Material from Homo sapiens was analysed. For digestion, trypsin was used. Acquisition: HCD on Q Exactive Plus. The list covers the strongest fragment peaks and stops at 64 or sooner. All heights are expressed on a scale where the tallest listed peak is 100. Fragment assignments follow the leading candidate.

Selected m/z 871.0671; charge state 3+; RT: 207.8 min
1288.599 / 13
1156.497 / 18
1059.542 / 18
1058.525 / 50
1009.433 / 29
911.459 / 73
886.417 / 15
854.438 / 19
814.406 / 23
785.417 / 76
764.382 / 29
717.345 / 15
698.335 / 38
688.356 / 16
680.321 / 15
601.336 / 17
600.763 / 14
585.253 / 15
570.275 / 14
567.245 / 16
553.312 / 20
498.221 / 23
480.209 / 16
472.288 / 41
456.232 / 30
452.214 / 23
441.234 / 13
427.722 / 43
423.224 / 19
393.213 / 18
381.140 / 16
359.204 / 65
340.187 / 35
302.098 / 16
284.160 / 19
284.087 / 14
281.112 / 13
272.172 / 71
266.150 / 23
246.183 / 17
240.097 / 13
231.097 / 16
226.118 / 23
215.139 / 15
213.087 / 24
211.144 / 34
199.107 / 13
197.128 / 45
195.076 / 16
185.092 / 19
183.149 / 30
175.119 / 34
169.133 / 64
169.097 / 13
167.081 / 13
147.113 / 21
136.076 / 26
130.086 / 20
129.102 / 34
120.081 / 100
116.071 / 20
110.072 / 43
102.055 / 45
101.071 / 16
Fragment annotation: 175.119 (y1), 272.172 (y2), 359.204 (y3), 472.288 (y4), 601.336 (y5), 688.356 (y6), 785.417 (y7), 393.213 (y7++), 1009.433 (y9), 1156.497 (y10), 302.098 (b3), 498.221 (b5), 585.253 (b6), 698.335 (b7), 886.417 (b9), 854.438 (y8-H3PO4), 427.722 (y8-H3PO4++), 911.459 (y9-H3PO4), 456.232 (y9-H3PO4++), 1058.525 (y10-H3PO4), 814.406 (y15-H3PO4++), 284.087 (b3-H2O), 381.140 (b4-H2O), 480.209 (b5-H2O), 567.245 (b6-H2O), 680.321 (b7-H2O), 102.055 (a1), 167.081 (internal PS-H2O), 169.133 (internal PV-CO), 183.149 (internal PL-CO), 185.092 (internal PS), 197.128 (internal PV), 199.107 (internal TP), 211.144 (internal PL), 213.087 (internal DP), 231.097 (internal ET), 266.150 (internal PVS-H2O), 284.160 (internal PVS), 340.187 (internal PLE), 441.234 (internal TPLE), 570.275 (internal PLETE), 717.345 (internal PLETEF), 120.081 (imm(F))
Peptide call: EGDPVSLSTPLETEFGS[Phospho]PSELSPR
ID confidence: confident
Could also be: none found
Chemical formula: C109H172N27O45P
Theoretical neutral mass: 2610.1738 Da
Cleavages seen: 14 of 23
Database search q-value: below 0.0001
Source protein: Telomerase Cajal body protein 1 (WRAP53, Q9BUR4)
Species: Homo sapiens
Precursor neutral mass: 2610.179 Da
Order taken from the database: E1-D3, P4-V5, S8-T9, P10-E14, G16-S17